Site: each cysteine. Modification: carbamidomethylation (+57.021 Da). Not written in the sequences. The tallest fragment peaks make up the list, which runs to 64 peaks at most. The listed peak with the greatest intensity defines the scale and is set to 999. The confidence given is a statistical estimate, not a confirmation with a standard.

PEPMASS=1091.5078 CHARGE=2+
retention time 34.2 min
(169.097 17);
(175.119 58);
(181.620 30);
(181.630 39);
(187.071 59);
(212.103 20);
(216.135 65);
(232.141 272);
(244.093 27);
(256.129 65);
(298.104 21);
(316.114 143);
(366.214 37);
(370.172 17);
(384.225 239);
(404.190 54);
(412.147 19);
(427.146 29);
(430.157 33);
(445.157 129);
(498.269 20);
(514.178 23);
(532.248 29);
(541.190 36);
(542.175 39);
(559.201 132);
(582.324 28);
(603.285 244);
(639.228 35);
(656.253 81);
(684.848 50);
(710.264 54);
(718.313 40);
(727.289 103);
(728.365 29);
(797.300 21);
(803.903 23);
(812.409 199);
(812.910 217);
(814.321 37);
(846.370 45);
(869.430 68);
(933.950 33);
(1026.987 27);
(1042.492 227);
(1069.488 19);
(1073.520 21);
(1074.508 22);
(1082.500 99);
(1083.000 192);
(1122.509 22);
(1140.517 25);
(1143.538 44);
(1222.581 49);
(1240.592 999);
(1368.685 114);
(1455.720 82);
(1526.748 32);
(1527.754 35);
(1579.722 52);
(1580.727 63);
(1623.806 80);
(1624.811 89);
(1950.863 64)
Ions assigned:
  175.119 y1 +R
  232.141 y2 +G
  404.190 y4 +GD
  532.248 y5 +Q
  603.285 y6 +A
  718.313 y7 +D
  846.370 y8 +Q
  1042.492 y10 +PV
  1143.538 y11 +T
  1240.592 y12 +P
  1368.685 y13 +K
  684.848 y13(2+)
  1455.720 y14 +S
  728.365 y14(2+)
  1526.748 y15 +A
  1623.806 y16 +P
  812.409 y16(2+)
  869.430 y17(2+) +N
  933.950 y18(2+) +E
  1026.987 y20(2+) +GE
  187.071 b2 +(ac)-SG
  316.114 b3 +E
  445.157 b4 +E
  559.201 b5 +N
  656.253 b6 +P
  727.289 b7 +A
  814.321 b8 +S
  1140.517 b11 +KPT
  1579.722 b15
  1950.863 b19
  1222.581 y12-H2O
  298.104 b3-H2O
  427.146 b4-H2O
  541.190 b5-H2O
  542.175 b5-NH3
  639.228 b6-NH3
  710.264 b7-NH3
  797.300 b8-NH3
  1122.509 b11-H2O
  1082.500 p-H2O(2+)
  1083.000 p-NH3(2+)
  169.097 int(PA)
  212.103 int(NP)
  216.135 int(SK)
  244.093 int(EN)
  256.129 int(PAS)
  370.172 int(NPAS)
  384.225 int(PASK)
  430.157 int(GEEN)
  582.324 int(PASKPT)
  812.910 y16(2+) 13C
  1527.754 y15 13C
  1580.727 b15 13C
  1624.811 y16 13C
Putative IDs: {"(ac)-SGEENPASKPTPVQDAQGDGR": "99%"}
Theoretical neutral mass: 2180.9934 Da
Error: +3.5 ppm
Backbone bonds with an ion: 18 of 20
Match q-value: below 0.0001

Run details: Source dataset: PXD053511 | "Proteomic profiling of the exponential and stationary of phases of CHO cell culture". Organism(s): Cricetulus griseus. Conditions of this sample: strain: CHO-K1GS (non-antibody producing); material: cell pellet; medium: CD FortiCHO with 4 mM L-glutamine; treatment: cycloheximide before harvest; dose: 100 µg/ml for 5 min; time: 96 h (exponential phase). Digest: trypsin. Run on Orbitrap Eclipse, fragmented with HCD.